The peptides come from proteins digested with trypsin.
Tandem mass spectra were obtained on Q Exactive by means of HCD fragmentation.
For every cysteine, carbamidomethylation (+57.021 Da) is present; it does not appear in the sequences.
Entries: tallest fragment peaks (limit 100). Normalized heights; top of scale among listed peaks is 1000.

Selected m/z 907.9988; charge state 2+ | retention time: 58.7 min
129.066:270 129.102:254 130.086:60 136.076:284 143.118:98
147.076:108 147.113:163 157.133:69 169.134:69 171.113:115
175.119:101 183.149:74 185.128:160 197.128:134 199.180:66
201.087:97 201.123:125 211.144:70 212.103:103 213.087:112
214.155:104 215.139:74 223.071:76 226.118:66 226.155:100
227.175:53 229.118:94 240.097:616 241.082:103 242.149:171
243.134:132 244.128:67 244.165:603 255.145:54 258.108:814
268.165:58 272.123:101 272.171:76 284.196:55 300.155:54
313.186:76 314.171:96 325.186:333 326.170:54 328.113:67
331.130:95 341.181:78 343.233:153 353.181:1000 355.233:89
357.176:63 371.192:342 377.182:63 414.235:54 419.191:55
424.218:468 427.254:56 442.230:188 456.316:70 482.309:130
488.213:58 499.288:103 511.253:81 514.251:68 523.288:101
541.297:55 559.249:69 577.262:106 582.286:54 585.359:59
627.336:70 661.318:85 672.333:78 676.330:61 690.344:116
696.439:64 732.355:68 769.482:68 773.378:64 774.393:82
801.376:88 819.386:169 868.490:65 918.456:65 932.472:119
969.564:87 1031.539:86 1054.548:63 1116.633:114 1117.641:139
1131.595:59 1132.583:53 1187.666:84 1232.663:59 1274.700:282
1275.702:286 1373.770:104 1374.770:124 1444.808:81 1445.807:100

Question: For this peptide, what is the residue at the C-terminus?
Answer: Lysine [K].

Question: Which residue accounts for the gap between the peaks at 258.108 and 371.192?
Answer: Peak-to-peak difference 113.084; matches leucine or isoleucine (L/I), residue mass 113.084.

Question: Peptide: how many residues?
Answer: A total of 17 residues.

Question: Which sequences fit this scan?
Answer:
1. EQLAVSAFAEALEIVPK: 0.99

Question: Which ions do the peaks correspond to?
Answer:
147.113 y1
244.165 y2
343.233 y3
456.316 y4
585.359 y5
769.482 y7
969.564 y9
1116.633 y10
1187.666 y11
1274.700 y12
1373.770 y13
1444.808 y14
258.108 b2
371.192 b3
442.230 b4
541.297 b5
129.102 y1-H2O
130.086 y1-NH3
226.155 y2-H2O
240.097 b2-H2O
241.082 b2-NH3
353.181 b3-H2O
424.218 b4-H2O
523.288 b5-H2O
414.235 a4
143.118 AV-CO internal
157.133 LA-CO internal
169.134 VP-CO internal
171.113 AV internal
185.128 LA internal
197.128 VP internal
201.087 AE internal
214.155 QL-CO internal
215.139 LE-CO internal
242.149 QL internal
243.134 LE internal
272.123 AEA internal
284.196 LAV internal
313.186 QLA internal
314.171 EAL internal
377.182 SAFA internal
419.191 AFAE internal
427.254 ALEI internal
1117.641 y10 isotope
1275.702 y12 isotope
1374.770 y13 isotope
1445.807 y14 isotope

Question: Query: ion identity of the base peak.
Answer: The peak at m/z 353.181 comes from b3-H2O, that is, the first 3 residues (EQL), charge 1+ after loss of water.